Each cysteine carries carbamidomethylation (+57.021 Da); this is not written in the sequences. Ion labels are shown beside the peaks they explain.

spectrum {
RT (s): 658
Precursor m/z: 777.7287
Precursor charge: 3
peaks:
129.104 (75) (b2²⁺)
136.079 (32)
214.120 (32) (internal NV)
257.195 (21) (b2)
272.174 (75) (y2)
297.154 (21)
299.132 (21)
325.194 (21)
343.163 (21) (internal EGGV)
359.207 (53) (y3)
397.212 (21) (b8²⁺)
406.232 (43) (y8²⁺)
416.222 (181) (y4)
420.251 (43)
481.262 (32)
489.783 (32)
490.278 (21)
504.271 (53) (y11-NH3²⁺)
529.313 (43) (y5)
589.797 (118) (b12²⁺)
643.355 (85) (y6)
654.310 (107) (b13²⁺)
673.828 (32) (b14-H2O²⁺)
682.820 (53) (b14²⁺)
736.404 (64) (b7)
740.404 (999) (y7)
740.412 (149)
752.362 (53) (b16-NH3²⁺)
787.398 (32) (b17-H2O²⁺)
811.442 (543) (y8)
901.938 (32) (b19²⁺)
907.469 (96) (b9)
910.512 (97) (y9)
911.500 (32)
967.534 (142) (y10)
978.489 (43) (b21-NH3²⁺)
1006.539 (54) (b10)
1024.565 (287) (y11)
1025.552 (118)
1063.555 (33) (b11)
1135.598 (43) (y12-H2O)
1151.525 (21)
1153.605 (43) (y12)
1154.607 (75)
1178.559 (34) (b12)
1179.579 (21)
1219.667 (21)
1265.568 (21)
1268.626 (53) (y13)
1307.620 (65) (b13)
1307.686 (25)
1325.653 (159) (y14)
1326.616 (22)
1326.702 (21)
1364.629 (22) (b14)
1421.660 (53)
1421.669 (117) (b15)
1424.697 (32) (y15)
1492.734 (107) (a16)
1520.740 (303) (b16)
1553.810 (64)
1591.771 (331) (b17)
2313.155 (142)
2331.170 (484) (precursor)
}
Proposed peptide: KKYGTSAGNVGDEGGVAPNIGSPR
Probability correct: 0.99
Mods: none
Molecular formula: C98H159N31O35
Calculated monoisotopic mass: 2330.1615 Da
Precursor mass error: +1.2 ppm
Bond coverage: 17 of 23
Observed mass: 2330.164 Da

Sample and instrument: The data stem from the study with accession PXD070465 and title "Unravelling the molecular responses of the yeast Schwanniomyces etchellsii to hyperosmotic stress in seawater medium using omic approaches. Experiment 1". Recorded for this sample: organism: Schwanniomyces etchellsii; strain: CECT 11406; material: yeast cells. Protein cleavage by trypsin. MS used: TripleTOF 6600+.